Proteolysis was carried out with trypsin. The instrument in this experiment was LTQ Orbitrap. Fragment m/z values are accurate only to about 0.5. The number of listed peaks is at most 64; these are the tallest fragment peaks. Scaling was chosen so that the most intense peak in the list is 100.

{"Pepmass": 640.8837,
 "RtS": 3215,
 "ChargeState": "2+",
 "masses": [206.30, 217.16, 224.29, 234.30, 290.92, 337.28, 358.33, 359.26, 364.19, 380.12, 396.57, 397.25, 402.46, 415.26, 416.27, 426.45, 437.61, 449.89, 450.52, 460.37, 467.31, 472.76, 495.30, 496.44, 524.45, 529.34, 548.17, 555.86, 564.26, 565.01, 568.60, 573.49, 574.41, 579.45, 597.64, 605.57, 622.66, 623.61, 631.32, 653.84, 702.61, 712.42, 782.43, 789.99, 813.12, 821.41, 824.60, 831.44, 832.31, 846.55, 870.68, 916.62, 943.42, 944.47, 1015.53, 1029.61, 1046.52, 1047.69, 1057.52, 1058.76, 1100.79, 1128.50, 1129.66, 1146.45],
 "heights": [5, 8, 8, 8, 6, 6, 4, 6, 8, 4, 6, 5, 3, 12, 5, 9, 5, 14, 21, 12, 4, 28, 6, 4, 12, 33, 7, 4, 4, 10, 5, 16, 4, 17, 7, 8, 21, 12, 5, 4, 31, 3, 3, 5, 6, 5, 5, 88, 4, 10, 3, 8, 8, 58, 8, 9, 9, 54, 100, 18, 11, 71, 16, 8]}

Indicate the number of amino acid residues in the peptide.
The peptide has 11 residues.

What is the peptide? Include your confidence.
AR(+6.02)PELEELLAK(+6.02), 99%

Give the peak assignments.
b2-NH3+ at 217.16 | y2+ at 224.29 | b2+ at 234.30 | y3+ at 337.28 | y4+ at 450.52 | b4+ at 460.37 | b8++ at 472.76 | y9++ at 524.45 | b9++ at 529.34 | b10++ at 565.01 | b5+ at 573.49 | b5+ 13C at 574.41 | y5+ at 579.45 | y10++ at 605.57 | b6+ at 702.61 | b7+ at 831.44 | b7+ 13C at 832.31 | a8+ at 916.62 | b8+ at 944.47 | y9-H2O+ or a9+ at 1029.61 | y9+ at 1047.69 | b9+ at 1057.52 | a10+ at 1100.79 | b10+ at 1128.50 | b10+ 13C at 1129.66

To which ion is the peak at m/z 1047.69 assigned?
m/z: 1047.69 | Ion: y9+ | Description: the last 9 residues (PELEELLAK), charge 1+

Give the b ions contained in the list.
b2, b4, b5, b6, b7, b8, b9 and b10.

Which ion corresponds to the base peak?
m/z 1057.52 is due to b9+, that is, the first 9 residues (ARPELEELL), charge 1+.

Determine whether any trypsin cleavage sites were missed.
Zero.